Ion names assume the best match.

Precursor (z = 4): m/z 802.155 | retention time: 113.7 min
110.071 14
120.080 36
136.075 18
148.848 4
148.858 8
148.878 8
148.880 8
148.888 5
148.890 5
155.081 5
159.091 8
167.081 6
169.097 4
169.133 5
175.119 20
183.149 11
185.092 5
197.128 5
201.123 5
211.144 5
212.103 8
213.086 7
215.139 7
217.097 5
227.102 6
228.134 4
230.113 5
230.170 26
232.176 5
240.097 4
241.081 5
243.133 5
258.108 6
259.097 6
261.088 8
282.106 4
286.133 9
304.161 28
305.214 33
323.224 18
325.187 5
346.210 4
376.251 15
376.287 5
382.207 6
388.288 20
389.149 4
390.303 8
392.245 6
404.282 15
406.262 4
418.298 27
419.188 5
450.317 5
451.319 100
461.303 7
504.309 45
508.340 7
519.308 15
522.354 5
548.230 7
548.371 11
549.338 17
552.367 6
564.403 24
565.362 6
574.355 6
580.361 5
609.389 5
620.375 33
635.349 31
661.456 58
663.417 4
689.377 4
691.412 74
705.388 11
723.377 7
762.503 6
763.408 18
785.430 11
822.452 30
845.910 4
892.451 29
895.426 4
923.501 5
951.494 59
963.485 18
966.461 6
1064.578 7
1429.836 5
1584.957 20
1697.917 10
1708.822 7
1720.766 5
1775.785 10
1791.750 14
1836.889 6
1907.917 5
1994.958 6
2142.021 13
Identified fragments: [(175.12, "y1"), (304.16, "y2"), (419.19, "y3"), (548.23, "y4"), (1708.82, "y11"), (1836.89, "y12"), (1907.92, "y13"), (1994.96, "y14"), (2142.02, "y15"), (418.30, "b1"), (549.34, "b2"), (620.38, "b3"), (691.41, "b4"), (822.45, "b5"), (951.49, "b6"), (1064.58, "b7"), (845.91, "y11-H2O^2"), (390.30, "a1"), (663.42, "a4"), (923.50, "a6"), (120.08, "imm F"), (305.21, "cleaved tag")]
Candidate peptides:
#1 (+304.21)-LMAAMEIFSAQQQEDIK(+304.21)DEDER	99%
PTMs: a TMTpro tag on the N-terminus and a TMTpro tag on K17
Molecular formula: C124[13C]14H223N31[15N]4O47S2
Calculated mass: 3204.5928 Da
Matched intensity: 33%
Bond coverage: 15 of 21
Source protein: FAS-associated factor 1 (Faf1, P54731)
Position in protein: 479-500
Organism: Mus musculus

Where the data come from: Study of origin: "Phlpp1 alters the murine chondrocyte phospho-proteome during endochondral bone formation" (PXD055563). Sample from Mus musculus. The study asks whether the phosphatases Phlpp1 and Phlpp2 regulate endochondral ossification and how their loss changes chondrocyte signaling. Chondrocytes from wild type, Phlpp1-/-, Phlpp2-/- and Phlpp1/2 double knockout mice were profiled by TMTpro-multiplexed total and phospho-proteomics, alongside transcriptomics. The digesting enzyme was trypsin. The measurements were made on Orbitrap Fusion Lumos.